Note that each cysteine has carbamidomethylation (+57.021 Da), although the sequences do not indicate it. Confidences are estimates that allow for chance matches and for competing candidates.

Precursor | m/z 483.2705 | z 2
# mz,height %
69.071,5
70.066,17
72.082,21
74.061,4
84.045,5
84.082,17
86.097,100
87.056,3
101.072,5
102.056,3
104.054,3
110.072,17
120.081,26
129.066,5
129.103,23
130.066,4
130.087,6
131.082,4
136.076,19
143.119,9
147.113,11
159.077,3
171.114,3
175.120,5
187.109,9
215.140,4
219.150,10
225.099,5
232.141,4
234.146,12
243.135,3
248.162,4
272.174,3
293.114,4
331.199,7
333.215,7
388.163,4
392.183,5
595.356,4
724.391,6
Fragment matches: 147.11 y1 | 234.15 y2 | 333.22 y3 | 724.39 y6 | 129.07 b2 | 129.10 y1-H2O | 130.09 y1-NH3 | 101.07 a2 | 143.12 internal GI-CO | 171.11 internal GI | 187.11 internal VS | 215.14 internal IE-CO | 243.14 internal IE | 293.11 internal EY | 392.18 internal EYV | 72.08 imm. V | 84.05 imm. E-H2O | 84.08 imm. K-NH3 | 86.10 imm. L/I | 102.06 imm. E | 136.08 imm. Y
Putative peptide: AGIEYVVSK
Confidence: firm, 99%
Modified residues: none
Mass error: +3.6 ppm
Matched intensity: 68%
Bonds covered: 5 of 8
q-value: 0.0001
Source protein: cysteine desulfurase (csdB, Q1Q0I8)
Taxon: Kuenenia stuttgartiensis
Observed mass: 964.526 Da
Order taken from the database: A1-G2, E4-V6

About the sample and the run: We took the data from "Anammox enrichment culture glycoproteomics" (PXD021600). Species listed for the study: Candidatus Kuenenia stuttgartensis and Candidatus Brocadia sapporoensis. Sample conditions: material: enrichment culture biomass. The proteins underwent trypsin digestion. Setup: Q Exactive, HCD.